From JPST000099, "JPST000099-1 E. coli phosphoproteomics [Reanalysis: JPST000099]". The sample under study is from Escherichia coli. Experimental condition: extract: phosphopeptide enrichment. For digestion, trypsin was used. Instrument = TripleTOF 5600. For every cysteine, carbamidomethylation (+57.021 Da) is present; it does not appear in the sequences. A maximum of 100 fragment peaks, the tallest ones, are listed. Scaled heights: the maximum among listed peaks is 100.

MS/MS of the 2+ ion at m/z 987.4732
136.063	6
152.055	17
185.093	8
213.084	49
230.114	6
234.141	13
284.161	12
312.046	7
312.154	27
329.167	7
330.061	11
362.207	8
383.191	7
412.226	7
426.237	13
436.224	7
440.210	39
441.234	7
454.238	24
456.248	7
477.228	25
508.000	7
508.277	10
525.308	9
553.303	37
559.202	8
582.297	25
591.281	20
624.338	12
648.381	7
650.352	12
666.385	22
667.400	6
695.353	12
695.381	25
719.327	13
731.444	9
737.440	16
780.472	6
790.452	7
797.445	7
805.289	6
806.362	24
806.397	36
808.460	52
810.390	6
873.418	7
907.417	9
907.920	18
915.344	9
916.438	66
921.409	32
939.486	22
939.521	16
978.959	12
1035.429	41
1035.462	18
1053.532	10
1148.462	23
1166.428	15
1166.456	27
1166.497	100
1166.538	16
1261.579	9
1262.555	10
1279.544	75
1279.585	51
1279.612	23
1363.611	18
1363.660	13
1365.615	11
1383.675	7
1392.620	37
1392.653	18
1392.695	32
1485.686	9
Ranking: {"AAPDVQLLMNDSQNDQSK": 0.99}
Modifications: none | Elemental formula: C80H132N24O32S | Calculated monoisotopic mass: 1972.9160 Da | Precursor mass error: +8.0 ppm | Matched intensity: 50% | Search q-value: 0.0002 | From protein: D-galactose/methyl-galactoside binding periplasmic protein MglB (mglB, P0AEE5) | Protein positions: 53-70 | Organism: Escherichia coli | Residues the ladder does not order: P3-D4, S17-K18
Peak labels:
| m/z | ion |
|---|---|
| 234.141 | y(2) |
| 312.154 | int PDV |
| 362.207 | y(3) |
| 383.191 | int APDV |
| 426.237 | a(5) |
| 436.224 | b(5)-H2O |
| 454.238 | b(5) |
| 456.248 | int DVQL |
| 477.228 | y(4) |
| 553.303 | int PDVQL |
| 582.297 | b(6) |
| 591.281 | y(5) |
| 666.385 | int PDVQLL |
| 695.381 | b(7) |
| 719.327 | y(6) |
| 790.452 | b(8)-H2O |
| 806.362 | y(7) |
| 808.460 | b(8) |
| 810.390 | y(14)²⁺ |
| 907.417 | y(16)-H2O²⁺ |
| 907.920 | y(16)-NH3²⁺ |
| 916.438 | y(16)²⁺ |
| 921.409 | y(8) |
| 939.486 | b(9) |
| 978.959 | prec-NH3²⁺ |
| 1035.429 | y(9) |
| 1053.532 | b(10) |
| 1148.462 | y(10)-H2O |
| 1166.456 | y(10) |
| 1262.555 | y(11)-NH3 |
| 1279.544 | y(11) |
| 1383.675 | b(13) |
| 1392.653 | y(12) |